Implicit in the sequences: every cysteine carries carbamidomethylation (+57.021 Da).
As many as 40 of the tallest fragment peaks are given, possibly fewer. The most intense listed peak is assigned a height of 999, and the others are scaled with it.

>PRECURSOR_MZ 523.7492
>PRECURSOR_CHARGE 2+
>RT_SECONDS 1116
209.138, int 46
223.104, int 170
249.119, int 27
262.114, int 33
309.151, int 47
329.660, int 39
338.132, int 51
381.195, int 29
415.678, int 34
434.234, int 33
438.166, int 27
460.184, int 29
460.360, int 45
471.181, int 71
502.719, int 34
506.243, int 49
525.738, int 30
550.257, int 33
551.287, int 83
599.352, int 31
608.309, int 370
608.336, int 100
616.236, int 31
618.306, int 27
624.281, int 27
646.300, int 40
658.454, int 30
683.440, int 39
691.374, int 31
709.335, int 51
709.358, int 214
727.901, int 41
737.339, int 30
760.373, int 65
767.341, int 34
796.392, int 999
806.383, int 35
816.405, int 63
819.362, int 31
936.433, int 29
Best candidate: SYSTGVNYR, confident, 98%
PTMs: none
Theoretical neutral mass: 1045.4829 Da
Intensity explained: 58%
Backbone bonds with an ion: 4 of 8
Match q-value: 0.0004
Termini: one end was not made by the enzyme
Order not fixed by the main ion series: S1-Y2, V6-R9
Assigned peaks: y4 551.29; y5 608.31; y6 709.36; y7 796.39; b3 338.13; a2 223.10

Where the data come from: In terms of species, the sample is from Caulobacter vibrioides NA1000. The sample: strain: NA1000; medium: PYE. Protease for the digest: trypsin. MS used: timsTOF Pro.